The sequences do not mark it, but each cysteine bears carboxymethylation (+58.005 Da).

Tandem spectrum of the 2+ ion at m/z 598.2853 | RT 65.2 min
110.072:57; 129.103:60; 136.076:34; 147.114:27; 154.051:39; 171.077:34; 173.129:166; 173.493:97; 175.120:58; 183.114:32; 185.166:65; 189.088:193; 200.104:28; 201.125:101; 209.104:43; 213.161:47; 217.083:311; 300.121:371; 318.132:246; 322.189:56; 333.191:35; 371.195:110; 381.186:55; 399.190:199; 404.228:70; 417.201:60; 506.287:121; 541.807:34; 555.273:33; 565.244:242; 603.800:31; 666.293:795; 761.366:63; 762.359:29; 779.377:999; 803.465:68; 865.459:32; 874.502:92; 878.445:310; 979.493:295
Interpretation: SETVLTCATGR
Chance of being right: 99%
Molecular formula: C47H82N14O20S
Calculated monoisotopic mass: 1194.5551 Da
Precursor mass error: +0.8 ppm
Explained intensity: 82%
Bond coverage: 8 of 10
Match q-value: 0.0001
Measured neutral mass: 1194.556 Da
Matched peaks: 175.120 is y1 +R | 333.191 is y3 +TG | 404.228 is y4 +A | 565.244 is y5 +C | 666.293 is y6 +T | 779.377 is y7 +L | 878.445 is y8 +V | 979.493 is y9 +T | 217.083 is b2 +SE | 318.132 is b3 +T | 417.201 is b4 +V | 761.366 is y7-18 | 381.186 is y7-18(2+) | 300.121 is b3-18 | 399.190 is b4-18 | 189.088 is a2 | 173.129 is int TV-28 | 183.114 is int TV-18 | 185.166 is int VL-28 | 201.125 is int TV | 213.161 is int VL

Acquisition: The sample comes from Homo sapiens. Conditions of this sample: material: immortalized podocytes, streptavidin pulldown; treatment: BioID bait Cdc42; genotype: wild type. The protease used was trypsin. These spectra were measured on Orbitrap Fusion.